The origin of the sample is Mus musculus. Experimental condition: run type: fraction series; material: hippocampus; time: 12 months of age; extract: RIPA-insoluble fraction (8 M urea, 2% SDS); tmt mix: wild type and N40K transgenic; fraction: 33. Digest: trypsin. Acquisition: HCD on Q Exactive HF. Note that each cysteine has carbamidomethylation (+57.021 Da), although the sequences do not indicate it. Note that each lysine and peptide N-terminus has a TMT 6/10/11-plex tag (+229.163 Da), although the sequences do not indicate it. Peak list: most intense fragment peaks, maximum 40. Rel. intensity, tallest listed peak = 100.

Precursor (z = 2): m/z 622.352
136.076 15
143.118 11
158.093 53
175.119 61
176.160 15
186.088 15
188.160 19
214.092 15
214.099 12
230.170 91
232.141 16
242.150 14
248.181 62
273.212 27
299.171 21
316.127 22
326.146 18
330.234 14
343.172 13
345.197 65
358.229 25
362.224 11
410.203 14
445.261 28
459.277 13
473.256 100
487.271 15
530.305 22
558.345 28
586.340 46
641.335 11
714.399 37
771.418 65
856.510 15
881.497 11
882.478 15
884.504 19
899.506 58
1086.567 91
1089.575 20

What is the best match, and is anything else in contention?
  DQIQGLQGR (prob. 99%)

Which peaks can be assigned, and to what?
175.12 (y1), 232.14 (y2), 530.31 (y5), 899.51 (y8), 345.20 (b1), 473.26 (b2), 586.34 (b3), 714.40 (b4), 771.42 (b5), 884.50 (b6), 158.09 (y1-NH3), 343.17 (y3-NH3), 641.34 (y6-NH3), 882.48 (y8-NH3), 445.26 (a2), 558.35 (a3), 856.51 (a6), 186.09 (internal QG), 242.15 (internal QI), 299.17 (internal IQG), 230.17 (whole tag)

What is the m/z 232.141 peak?
m/z 232.141 is y2: the last 2 residues (GR), charge 1+.

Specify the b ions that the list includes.
b1, b2, b3, b4, b5 and b6.